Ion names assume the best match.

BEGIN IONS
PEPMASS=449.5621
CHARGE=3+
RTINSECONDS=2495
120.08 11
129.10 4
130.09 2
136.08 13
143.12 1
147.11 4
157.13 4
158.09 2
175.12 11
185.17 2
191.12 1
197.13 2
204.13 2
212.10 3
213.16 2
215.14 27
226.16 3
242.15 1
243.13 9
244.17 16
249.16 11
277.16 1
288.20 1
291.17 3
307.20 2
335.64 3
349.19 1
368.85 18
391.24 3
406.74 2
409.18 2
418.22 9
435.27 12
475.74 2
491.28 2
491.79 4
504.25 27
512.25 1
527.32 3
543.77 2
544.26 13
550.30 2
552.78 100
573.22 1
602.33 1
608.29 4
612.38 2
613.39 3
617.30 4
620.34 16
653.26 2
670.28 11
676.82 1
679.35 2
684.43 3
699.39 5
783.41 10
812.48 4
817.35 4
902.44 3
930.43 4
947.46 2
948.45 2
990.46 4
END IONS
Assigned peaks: 552.78 y(9)^2 | 215.14 a(2) | 504.25 y(8)^2 | 368.85 y(9)^3 | 544.26 y(9)-17^2 | 435.27 y(3) | 120.08 imm(F) | 175.12 y(1) | 670.28 internal PGDRED | 243.13 b(2) | 418.22 y(6)^2 | 608.29 y(10)-18^2 | 617.30 y(10)^2 | 990.46 y(8)-17 | 679.35 y(5) | 475.74 y(7)^2 | 543.77 y(9)-18^2 | 550.30 y(4) | 158.09 y(1)-17 | 288.20 y(2)
Leading candidate: LEPGDREDFLR
Confidence in the match: 0.99
Modified residues: none
Chemical formula: C58H91N17O20
Precursor mass error: +1.4 ppm
Backbone bonds with an ion: 10 of 10
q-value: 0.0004
Measured neutral mass: 1345.664 Da
Order not fixed by the main ion series: none

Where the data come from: Source organism: Moorella thermoacetica ATCC 39073. Proteins extracted with 1% SDS and 8 M urea, sonicated, trypsin digested, C18 spin column cleanup; EASY-nano-LC 1200 coupled to Orbitrap Fusion Lumos, DDA, label-free. Sample details: strain: ATCC 39073. Digestion of the proteins employed trypsin. Spectra were acquired by HCD fragmentation; the instrument was Orbitrap Fusion Lumos.